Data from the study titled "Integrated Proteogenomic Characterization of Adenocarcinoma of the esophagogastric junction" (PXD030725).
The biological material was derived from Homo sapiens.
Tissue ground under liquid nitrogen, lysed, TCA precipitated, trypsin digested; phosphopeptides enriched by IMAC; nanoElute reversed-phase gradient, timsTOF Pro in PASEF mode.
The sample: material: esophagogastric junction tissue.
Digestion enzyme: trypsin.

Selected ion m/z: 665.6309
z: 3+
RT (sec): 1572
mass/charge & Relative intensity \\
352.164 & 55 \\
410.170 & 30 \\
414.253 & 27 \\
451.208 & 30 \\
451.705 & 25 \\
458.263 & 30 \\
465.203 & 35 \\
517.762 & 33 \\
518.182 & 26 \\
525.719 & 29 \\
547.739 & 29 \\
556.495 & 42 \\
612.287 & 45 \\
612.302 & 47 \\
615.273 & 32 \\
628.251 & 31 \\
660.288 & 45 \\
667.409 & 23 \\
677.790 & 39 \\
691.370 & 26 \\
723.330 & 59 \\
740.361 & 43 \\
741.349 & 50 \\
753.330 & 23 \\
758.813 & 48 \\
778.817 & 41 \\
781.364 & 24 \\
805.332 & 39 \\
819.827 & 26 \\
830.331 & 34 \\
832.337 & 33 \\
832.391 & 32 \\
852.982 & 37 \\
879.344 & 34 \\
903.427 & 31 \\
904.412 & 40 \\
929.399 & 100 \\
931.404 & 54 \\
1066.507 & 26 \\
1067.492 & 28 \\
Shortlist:
1. C[Carbamidomethyl]HAGHLN[Ammonia-loss]GVYYQGGTYSK (confidence 35%)
Observed mass: 1993.871 Da
What each peak is: y_6 at 612.302; y_7 at 740.361; y_8 at 903.427; y_12++ at 660.288; y_17+++ at 612.287; b_8 at 830.331; b_9 at 929.399; b_9++ at 465.203; y_7-NH3 at 723.330